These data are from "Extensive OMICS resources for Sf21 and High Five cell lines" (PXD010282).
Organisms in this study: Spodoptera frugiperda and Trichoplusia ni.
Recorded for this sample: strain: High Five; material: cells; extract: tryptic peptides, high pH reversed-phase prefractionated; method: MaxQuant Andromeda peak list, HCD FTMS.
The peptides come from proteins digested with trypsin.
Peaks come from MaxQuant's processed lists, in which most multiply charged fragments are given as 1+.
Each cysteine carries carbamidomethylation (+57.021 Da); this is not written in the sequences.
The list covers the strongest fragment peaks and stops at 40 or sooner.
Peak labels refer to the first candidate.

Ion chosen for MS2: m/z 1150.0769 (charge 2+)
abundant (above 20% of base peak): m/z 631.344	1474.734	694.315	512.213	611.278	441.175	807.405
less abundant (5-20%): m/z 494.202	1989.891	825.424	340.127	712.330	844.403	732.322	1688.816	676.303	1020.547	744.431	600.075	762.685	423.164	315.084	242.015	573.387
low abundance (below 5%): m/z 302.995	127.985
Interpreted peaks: y6+ 631.344; y7+ 744.431; y9+ 1020.547; y13+ 1474.734; b3+ 340.127; b4+ 441.175; b5+ 512.213; b6+ 611.278; b7+ 712.330; b8+ 825.424; b4-H2O+ 423.164; b5-H2O+ 494.202; b7-H2O+ 694.315; b8-H2O+ 807.405
Call: SDHTAVTIPELDFEIPATSQK
Certainty: fairly high
PTMs: none; Calculated monoisotopic mass: 2298.1380 Da; Error: +0.6 ppm; Share of listed intensity explained: 81%; Cleavages seen: 9 of 20; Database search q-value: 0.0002; Source protein: Zinc finger protein ZPR1-like (LOC113507437, A0A7E5WYZ7); Location: 94-114; Protein's organism: Trichoplusia ni; Measured neutral mass: 2298.139 Da; Order not fixed by the main ion series: S1-H3, P9-D12, F13-E14, P16-K21